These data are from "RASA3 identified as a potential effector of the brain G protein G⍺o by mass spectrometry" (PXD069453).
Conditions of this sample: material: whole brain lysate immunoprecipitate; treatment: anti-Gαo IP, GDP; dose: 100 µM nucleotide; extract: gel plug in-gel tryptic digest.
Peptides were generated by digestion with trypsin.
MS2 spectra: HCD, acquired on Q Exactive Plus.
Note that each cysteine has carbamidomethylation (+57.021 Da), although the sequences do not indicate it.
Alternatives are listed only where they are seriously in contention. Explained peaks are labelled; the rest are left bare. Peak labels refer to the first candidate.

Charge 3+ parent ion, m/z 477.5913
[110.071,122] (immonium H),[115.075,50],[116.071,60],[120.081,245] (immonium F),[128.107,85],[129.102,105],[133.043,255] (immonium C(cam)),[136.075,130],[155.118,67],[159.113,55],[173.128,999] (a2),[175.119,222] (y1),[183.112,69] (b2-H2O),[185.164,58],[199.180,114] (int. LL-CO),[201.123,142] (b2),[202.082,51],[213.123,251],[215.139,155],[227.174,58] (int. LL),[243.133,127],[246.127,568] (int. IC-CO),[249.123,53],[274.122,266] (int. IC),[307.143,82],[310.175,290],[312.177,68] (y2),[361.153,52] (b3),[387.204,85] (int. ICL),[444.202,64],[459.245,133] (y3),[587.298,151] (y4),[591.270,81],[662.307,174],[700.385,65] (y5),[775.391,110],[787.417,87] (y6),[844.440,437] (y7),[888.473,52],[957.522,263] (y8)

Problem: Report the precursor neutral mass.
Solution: The calculation (m/z − 1.00728) × 3 returns 1429.752 Da.

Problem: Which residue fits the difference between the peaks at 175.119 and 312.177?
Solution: The gap is 137.058, which matches histidine (H), residue mass 137.059.

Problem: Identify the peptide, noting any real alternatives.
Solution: SICLLGSLQFHR
Chance of being right: 99%

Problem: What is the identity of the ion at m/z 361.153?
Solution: m/z 361.153 = b3; the first 3 residues (SIC), charge 1+.

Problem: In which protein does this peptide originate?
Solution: Regulator of G-protein signaling 7-binding protein (Rgs7bp, Q8BQP9), residues 142 to 153.